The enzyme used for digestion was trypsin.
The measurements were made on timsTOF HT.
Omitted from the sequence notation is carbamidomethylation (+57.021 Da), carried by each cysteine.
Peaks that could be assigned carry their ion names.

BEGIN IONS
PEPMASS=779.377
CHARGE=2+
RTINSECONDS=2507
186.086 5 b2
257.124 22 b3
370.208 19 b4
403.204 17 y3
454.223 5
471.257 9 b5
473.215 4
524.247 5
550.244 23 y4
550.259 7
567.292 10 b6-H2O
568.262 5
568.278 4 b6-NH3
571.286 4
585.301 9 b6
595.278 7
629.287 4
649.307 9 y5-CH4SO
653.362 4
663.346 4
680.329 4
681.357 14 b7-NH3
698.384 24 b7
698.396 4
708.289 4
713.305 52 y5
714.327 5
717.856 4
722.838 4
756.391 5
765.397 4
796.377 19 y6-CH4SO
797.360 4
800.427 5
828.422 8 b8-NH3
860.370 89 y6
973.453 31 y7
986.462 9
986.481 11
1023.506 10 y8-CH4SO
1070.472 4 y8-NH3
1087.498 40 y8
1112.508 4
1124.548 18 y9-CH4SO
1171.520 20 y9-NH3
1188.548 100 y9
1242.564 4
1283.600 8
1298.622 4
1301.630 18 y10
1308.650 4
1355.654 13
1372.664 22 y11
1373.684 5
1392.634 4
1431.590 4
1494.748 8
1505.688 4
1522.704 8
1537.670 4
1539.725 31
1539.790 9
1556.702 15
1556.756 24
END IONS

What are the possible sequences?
{"NAAITNLFYM[+15.9949]NNR": "secure"}